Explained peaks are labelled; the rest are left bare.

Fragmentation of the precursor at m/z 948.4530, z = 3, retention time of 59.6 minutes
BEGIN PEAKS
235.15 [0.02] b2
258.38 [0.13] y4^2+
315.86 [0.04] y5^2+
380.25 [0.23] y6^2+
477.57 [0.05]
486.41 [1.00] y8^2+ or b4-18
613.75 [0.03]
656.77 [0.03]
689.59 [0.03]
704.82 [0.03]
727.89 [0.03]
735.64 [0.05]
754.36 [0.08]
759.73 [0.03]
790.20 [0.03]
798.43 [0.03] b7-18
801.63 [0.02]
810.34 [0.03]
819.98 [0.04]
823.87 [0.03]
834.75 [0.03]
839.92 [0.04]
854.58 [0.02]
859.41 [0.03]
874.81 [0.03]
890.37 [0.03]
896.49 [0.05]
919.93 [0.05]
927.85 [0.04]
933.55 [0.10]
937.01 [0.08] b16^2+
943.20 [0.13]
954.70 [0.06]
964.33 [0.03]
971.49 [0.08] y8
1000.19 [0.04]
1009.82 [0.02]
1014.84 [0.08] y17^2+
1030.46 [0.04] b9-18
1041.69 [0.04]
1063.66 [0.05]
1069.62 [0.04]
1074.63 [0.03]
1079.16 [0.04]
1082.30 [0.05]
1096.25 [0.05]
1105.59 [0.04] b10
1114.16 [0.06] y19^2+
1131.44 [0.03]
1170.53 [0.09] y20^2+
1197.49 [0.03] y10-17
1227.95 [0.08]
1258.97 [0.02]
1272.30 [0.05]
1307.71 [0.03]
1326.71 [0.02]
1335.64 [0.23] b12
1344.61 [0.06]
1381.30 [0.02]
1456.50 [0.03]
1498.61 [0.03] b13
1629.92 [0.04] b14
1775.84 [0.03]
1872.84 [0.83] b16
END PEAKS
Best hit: SFRILAQMTGTEYMQDPDEDALRR
P(correct): 99%
PTMs: none; Chemical formula: C120H191N35O41S2; Theoretical neutral mass: 2842.3378 Da; Precursor error: -0.2 ppm; Share of listed intensity explained: 62%; Bonds covered: 12 of 23; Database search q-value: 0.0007; Protein match: LIM domain-binding protein 3 isoform X1 (LDB3, A0A6J0ULN4); Protein positions: 287-310; Protein's organism: Pogona vitticeps; Precursor neutral mass: 2842.337 Da; Order taken from the database: S1-F2, R3-I4, A6-Q7, M8-G10, T11-E12, Q15-D16, P17-D18, A21-R24

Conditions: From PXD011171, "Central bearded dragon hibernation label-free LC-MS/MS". The origin of the sample is Pogona vitticeps. Protease for the digest: trypsin. Analysis was carried out on Orbitrap Fusion Lumos. Fragment m/z values are accurate only to about 0.5.